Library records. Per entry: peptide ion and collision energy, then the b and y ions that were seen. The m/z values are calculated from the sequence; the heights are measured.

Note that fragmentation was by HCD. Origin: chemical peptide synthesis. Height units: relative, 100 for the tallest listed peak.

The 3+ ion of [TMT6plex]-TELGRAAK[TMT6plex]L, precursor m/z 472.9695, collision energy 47
132.102=5.0 y1|331.218=39.0 b1|393.737=15.0 b5 2+|422.782=8.0 y6 2+|
460.260=100.0 b2|464.774=3.0 b7 2+|479.324=9.0 y7 2+|489.360=30.0 y2|
543.845=3.0 y8 2+|560.397=23.0 y3|573.345=27.0 b3|630.366=24.0 b4|
631.434=18.0 y4|928.541=5.0 b7

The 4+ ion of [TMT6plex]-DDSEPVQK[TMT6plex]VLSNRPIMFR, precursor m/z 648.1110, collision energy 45
175.119=75.0 y1|322.187=8.0 y2|345.197=23.0 b1|410.237=3.0 y6 2+|
453.228=12.0 y3|460.224=72.0 b2|510.774=2.0 y8 2+|547.256=45.0 b3|
566.312=6.0 y4|567.316=5.0 y9 2+|616.850=2.0 y10 2+|638.715=5.0 y14 3+|
663.365=44.0 y5|676.299=100.0 b4|679.372=12.0 b8 2+|710.740=2.0 y16 3+|
728.906=3.0 b9 2+|773.352=12.0 b5|785.448=4.0 b10 2+|872.420=11.0 b6|
1000.478=5.0 b7

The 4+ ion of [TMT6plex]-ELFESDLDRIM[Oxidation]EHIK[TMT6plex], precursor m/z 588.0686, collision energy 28
313.713=20.0 y3 2+|359.213=10.0 b1|376.276=100.0 y1|391.232=13.3 y7 3+|
451.752=3.3 y5 2+|467.269=33.3 y9 3+|472.297=33.3 b2|489.360=76.7 y2|
534.622=23.3 y11 3+|577.636=3.3 y12 3+|619.365=40.0 b3|620.971=30.0 b13 3+|
626.419=6.7 y3|643.858=10.0 y8 2+|658.666=3.3 b14 3+|667.843=6.7 b9 2+|
700.400=10.0 y9 2+|724.385=6.7 b10 2+|748.408=30.0 b4|755.461=3.3 y4|
757.914=10.0 y10 2+|797.903=13.3 b11 2+|801.430=26.7 y11 2+|862.424=33.3 b12 2+|
865.951=6.7 y12 2+|930.954=16.7 b13 2+|950.467=33.3 b6|1178.578=6.7 b8

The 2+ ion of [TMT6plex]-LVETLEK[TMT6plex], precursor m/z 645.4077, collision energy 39
343.254=100.0 b1|376.276=65.0 y1|442.323=45.0 b2|505.318=31.0 y2|
571.365=44.0 b3|618.402=23.0 y3|672.413=30.0 b4|719.450=36.0 y4|
785.497=17.0 b5|848.493=31.0 y5|914.540=19.0 b6|947.561=36.0 y6

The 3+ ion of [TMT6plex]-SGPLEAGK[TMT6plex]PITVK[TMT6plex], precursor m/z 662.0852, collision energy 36
317.202=25.0 b1|374.224=18.0 b2|376.276=41.0 y1|393.768=2.0 y5 2+|
471.276=2.0 b3|475.344=15.0 y2|572.397=8.0 y6 2+|576.392=30.0 y3|
584.361=8.0 b4|599.863=100.0 b8 2+|600.908=13.0 y7 2+|636.426=28.0 y8 2+|
648.390=5.0 b9 2+|689.476=6.0 y4|700.948=6.0 y9 2+|704.932=12.0 b10 2+|
713.403=21.0 b5|755.456=10.0 b11 2+|757.490=2.0 y10 2+|784.440=7.0 b6|
786.529=58.0 y5|804.990=7.0 b12 2+|806.016=9.0 y11 2+|834.527=13.0 y12 2+|
841.462=4.0 b7|1198.720=2.0 b8|1200.808=2.0 y7

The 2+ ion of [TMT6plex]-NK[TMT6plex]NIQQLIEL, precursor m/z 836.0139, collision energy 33
261.145=1.0 y2|374.229=1.0 y3|528.832=14.0 b5 2+|592.861=67.0 b6 2+|
649.403=100.0 b7 2+|705.945=51.0 b8 2+|770.467=43.0 b9 2+|815.514=3.0 b3|
928.598=3.0 b4|1056.657=4.0 b5|1184.715=3.0 b6|1297.799=3.0 b7|
1410.883=1.0 b8

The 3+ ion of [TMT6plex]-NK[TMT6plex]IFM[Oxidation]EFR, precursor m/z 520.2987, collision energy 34
175.119=22.0 y1|322.187=100.0 y2|344.213=3.3 b1|351.239=12.1 b2 2+|
407.781=22.0 b3 2+|451.230=2.2 y3|481.315=26.4 b4 2+|554.833=11.0 b5 2+|
608.341=2.2 y7 2+|619.354=48.3 b6 2+|692.889=6.6 b7 2+|745.334=1.1 y5